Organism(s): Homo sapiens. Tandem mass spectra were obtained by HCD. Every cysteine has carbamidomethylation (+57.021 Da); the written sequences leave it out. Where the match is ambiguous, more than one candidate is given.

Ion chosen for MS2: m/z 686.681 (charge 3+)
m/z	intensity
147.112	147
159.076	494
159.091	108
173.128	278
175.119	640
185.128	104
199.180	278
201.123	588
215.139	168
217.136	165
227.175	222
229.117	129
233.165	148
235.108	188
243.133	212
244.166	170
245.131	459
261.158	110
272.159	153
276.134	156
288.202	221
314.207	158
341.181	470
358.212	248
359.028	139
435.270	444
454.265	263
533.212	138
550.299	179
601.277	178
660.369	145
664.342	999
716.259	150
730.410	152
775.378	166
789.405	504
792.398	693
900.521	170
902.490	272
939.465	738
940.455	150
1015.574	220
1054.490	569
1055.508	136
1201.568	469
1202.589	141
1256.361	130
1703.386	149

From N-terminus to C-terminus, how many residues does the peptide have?
Number of residues: 18.

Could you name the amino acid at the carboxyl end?
The residue is arginine (R).

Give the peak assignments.
b2 = 159.076 | internal LS-CO = 173.128 | y1 = 175.119 | internal AL = 185.128 | internal LL-CO = 199.180 | internal LS = 201.123 | internal LL = 227.175 | internal FL-CO = 233.165 | a3 = 244.166 | internal FL = 261.158 | b3 = 272.159 | internal FQ = 276.134 | y2 = 288.202 | internal LSL = 314.207 | b4-H2O = 341.181 | y3 = 435.270 | b5-H2O = 454.265 | y4 = 550.299 | y5 = 664.342 | y6-NH3 = 775.378 | y6 = 792.398 | y7 = 939.465 | y8 = 1054.490 | y9 = 1201.568

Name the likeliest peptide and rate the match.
{"SALSLLNGTFDFQNDFLR": "99%"}